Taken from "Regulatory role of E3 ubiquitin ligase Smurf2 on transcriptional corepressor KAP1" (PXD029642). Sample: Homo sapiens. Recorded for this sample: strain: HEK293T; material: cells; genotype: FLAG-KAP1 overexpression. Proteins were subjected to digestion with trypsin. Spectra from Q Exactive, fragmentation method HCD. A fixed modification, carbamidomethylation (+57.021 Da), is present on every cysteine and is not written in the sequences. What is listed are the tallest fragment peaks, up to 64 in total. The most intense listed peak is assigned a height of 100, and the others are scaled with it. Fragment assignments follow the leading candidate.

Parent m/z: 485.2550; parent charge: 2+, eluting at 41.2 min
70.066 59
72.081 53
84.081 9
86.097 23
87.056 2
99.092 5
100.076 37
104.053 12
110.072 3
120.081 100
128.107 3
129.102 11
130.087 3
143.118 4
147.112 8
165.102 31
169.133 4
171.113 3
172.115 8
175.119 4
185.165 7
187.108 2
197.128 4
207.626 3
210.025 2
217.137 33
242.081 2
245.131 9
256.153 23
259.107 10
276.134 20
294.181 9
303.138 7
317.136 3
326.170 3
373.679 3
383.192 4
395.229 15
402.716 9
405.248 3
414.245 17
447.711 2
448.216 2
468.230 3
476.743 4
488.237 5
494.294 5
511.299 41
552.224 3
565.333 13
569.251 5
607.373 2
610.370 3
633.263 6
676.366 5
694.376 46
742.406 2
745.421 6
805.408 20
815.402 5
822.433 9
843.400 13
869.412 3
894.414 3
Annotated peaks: y1 +K at 147.112, y2 +F at 294.181, y3 +T at 395.229, y4 +V at 494.294, y5 +A at 565.333, y6 +E at 694.376, y7 +Q at 822.433, b2 +FQ at 276.134, y1-H2O at 129.102, y1-NH3 at 130.087, y6-H2O at 676.366, y7-NH3 at 805.408, y7-H2O(2+) at 402.716, b2-NH3 at 259.107, prec-NH3(2+) at 476.743, int. AV-CO at 143.118, int. AV at 171.113, immonium V at 72.081, immonium K-NH3 at 84.081, immonium F at 120.081
Rank 1: FQEAVTFK 99%
Modified residues: none
Calculated mass: 968.4967 Da
Error: -1.3 ppm
Bond coverage: 7 of 7
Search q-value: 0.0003
Measured neutral mass: 968.495 Da
Order taken from the database: none